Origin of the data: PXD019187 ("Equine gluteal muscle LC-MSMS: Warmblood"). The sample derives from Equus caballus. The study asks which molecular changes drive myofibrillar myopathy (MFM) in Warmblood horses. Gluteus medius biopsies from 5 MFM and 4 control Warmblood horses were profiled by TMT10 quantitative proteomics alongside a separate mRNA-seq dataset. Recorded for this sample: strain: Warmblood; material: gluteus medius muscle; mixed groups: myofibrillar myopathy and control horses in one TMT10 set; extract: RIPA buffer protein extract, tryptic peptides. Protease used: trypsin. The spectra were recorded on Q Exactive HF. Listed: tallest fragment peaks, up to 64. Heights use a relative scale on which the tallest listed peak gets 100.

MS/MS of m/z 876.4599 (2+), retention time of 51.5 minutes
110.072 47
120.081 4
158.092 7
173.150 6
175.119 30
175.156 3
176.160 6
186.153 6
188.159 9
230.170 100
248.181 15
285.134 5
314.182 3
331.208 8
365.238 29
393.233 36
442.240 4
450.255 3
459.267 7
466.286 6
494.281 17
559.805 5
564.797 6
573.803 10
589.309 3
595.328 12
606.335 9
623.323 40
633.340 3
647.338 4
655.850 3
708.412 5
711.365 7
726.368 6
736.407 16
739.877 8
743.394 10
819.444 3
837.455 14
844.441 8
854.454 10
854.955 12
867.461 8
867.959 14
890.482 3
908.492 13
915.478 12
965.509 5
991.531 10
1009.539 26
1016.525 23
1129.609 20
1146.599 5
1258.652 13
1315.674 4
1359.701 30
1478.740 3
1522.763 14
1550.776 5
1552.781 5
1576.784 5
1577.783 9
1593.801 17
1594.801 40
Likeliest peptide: [TMT6plex]-YTEITATHFQGVR (99%)
PTMs: a TMT 6/10/11-plex tag on the N-terminus | Precursor error: -8.7 ppm | Bonds covered: 12 of 12 | Source protein: Glycogen debranching enzyme (AGL, A8BQB4) | Measured neutral mass: 1750.905 Da | Order taken from the database: none
Ions assigned: 175.119 y1; 331.208 y3; 459.267 y4; 606.335 y5; 743.394 y6; 844.441 y7; 915.478 y8; 1016.525 y9; 1129.609 y10; 1258.652 y11; 1359.701 y12; 393.233 b1; 494.281 b2; 623.323 b3; 736.407 b4; 837.455 b5; 908.492 b6; 1009.539 b7; 1146.599 b8; 573.803 b8++; 647.338 b9++; 711.365 b10++; 1478.740 b11; 739.877 b11++; 158.092 y1-NH3; 314.182 y3-NH3; 442.240 y4-NH3; 589.309 y5-NH3; 726.368 y6-NH3; 819.444 b5-H2O; 890.482 b6-H2O; 991.531 b7-H2O; 564.797 b8-H2O++; 365.238 a1; 466.286 a2; 595.328 a3; 708.412 a4; 867.461 precursor-H2O++; 867.959 precursor-NH3++; 285.134 internal-HF; 110.072 Imm-H; 120.081 Imm-F; 230.170 whole tag